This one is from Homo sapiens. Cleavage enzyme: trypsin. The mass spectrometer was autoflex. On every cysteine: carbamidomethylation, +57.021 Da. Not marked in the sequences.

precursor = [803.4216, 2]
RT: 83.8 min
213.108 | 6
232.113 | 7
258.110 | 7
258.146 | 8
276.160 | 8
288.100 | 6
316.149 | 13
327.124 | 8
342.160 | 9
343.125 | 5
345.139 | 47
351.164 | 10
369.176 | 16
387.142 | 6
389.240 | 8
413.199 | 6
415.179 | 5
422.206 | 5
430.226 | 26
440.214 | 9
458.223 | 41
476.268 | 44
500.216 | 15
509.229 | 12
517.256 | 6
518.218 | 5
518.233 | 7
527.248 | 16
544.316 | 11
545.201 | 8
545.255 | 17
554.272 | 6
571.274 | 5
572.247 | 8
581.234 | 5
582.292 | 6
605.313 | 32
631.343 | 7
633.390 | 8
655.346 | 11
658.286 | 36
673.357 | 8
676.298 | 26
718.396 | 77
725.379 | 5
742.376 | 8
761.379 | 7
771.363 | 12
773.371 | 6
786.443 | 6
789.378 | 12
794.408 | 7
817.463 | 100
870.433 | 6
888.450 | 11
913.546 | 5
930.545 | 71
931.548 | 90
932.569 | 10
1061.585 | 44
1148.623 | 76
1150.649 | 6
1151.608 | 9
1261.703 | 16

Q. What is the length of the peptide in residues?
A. Peptide length = 15 residues.

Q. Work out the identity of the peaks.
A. 389.24 (y3), 476.27 (y4), 605.31 (y5), 718.40 (y6), 817.46 (y7), 930.55 (y8), 1061.59 (y9), 1148.62 (y10), 1261.70 (y11), 345.14 (b4), 458.22 (b5), 545.26 (b6), 676.30 (b7), 789.38 (b8), 888.45 (b9), 258.15 (y2-H2O), 327.12 (b4-H2O), 440.21 (b5-H2O), 527.25 (b6-H2O), 658.29 (b7-H2O), 771.36 (b8-H2O), 870.43 (b9-H2O), 430.23 (a5), 517.26 (a6), 761.38 (a8), 794.41 (parent-H2O 2+), 316.15 (internal DLS)

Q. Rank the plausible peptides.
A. SAADLSMLVLESLEK - 99%

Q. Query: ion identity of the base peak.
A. It is y7 at m/z 817.463: the last 7 residues (VLESLEK), charge 1+.

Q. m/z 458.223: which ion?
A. m/z 458.223 = b5; the first 5 residues (SAADL), charge 1+.

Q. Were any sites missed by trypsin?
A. No missed cleavages.